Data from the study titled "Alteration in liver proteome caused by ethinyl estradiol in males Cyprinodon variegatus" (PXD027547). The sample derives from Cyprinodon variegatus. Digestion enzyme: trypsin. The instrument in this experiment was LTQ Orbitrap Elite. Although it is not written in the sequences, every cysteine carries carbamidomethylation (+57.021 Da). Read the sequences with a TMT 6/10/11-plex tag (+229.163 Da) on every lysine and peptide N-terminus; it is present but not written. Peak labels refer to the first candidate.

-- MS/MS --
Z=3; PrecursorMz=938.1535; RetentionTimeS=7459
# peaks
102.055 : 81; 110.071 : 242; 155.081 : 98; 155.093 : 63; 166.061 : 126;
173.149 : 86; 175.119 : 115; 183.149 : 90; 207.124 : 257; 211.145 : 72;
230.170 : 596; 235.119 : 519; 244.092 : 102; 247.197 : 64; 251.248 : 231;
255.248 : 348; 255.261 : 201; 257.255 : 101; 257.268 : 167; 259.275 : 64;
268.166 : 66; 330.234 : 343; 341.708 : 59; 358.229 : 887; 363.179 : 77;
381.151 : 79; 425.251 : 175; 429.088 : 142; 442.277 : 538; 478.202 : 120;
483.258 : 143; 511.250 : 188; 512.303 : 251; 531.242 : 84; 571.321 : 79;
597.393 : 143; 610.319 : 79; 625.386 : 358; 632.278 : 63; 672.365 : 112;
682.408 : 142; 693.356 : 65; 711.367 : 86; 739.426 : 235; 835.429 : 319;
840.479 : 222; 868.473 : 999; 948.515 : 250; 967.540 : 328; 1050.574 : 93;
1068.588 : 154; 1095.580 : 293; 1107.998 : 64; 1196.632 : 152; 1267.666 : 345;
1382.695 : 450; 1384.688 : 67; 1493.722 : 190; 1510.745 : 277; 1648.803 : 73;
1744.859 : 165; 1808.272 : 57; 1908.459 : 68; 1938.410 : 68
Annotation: imm E (102.055), imm H (110.071), int. PG (155.081), y(1) (175.119), int. PL-CO (183.149), int. PH-CO (207.124), int. PL (211.145), tag ion (230.170), int. PH (235.119), int. QD (244.092), int. PGI (268.166), a(1) (330.234), b(1) (358.229), int. PHQ (363.179), int. HQD (381.151), y(4)-NH3 (425.251), y(4) (442.277), int. PHQD (478.202), int. PGIGGE (511.250), b(3) (512.303), y(5) (571.321), a(4) (597.393), b(4) (625.386), y(6) (672.365), b(5) (682.408), b(6) (739.426), y(7) (835.429), a(7) (840.479), b(7) (868.473), y(8) (948.515), b(8) (967.540), b(9)-H2O (1050.574), b(9) (1068.588), y(9) (1095.580), y(10) (1196.632), y(11) (1267.666), y(12) (1382.695), y(13)-NH3 (1493.722), y(13) (1510.745), y(15) (1744.859)
Top candidate: QPGIGGEVTPHQDATFLYTEPLGR
Probability: 0.99
Mods: only the fixed ones
Theoretical neutral mass: 2811.4394 Da
Precursor error: -0.3 ppm
Bond coverage: 19 of 23
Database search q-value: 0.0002
From protein: Phytanoyl-CoA dioxygenase domain-containing protein 1 (A0A3Q2FXS6)
Protein positions: 164-187
Species: Cyprinodon variegatus